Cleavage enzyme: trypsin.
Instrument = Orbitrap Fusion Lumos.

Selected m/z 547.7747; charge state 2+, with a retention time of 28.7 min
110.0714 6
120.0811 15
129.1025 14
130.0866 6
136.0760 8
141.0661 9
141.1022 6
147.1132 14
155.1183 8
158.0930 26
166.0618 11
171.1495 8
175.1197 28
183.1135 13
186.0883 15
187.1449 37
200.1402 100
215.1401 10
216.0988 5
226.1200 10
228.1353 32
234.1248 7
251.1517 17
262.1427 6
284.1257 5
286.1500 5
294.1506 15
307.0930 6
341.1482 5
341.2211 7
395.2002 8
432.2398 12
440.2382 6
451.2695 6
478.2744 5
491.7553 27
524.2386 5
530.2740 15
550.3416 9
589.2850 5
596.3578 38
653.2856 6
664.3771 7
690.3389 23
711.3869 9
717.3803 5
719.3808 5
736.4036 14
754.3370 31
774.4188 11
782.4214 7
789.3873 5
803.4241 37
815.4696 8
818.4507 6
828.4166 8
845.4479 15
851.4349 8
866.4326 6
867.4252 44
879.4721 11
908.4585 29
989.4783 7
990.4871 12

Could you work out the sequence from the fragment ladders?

The neutral mass is 1093.535 Da for the 2+ precursor at m/z 547.7747.

Start at 19.018 (water plus a proton) and follow the y series from the C-terminus:
y1 147.1132: +128.0954 = K
y2 294.1506: +147.0374 = M(+15.99)
y3 395.2002: +101.0496 = T
y4 524.2386: +129.0384 = E
y5 653.2856: +129.0470 = E
y6 754.3370: +101.0514 = T
y7 867.4252: +113.0882 = L/I
From: last y ion; to: whole peptide (MH+); difference: 227.12 = a gap that may be L/I + N, or Q + V (this step gives no order)

Starting from a proton (1.007), the b series reads from the N-terminus:
b2 228.1353: +227.1280 = a gap that may be A + R, or L/I + N, or Q + V (this step gives no order)
b3 341.2211: +113.0858 = L/I

What the steps support is {227.1280}LTEETM[+15.9949]K; they leave the rest open. L stands for leucine or isoleucine, which have the same mass.

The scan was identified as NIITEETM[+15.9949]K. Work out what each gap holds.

- NI: calculated 227.127, observed 227.1280
Its calculated mass is 1093.533 Da, and the precursor gives 1093.535.

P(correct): 0.99
Fragment matches:
200.1402	a2
867.4252	y7
803.4241	y7-CH4SO
228.1353	b2
754.3370	y6
690.3389	y6-CH4SO
294.1506	y2
147.1132	y1
129.1025	y1-H2O
395.2002	y3
341.2211	b3
653.2856	y5
130.0866	y1-NH3
589.2850	y5-CH4SO
524.2386	y4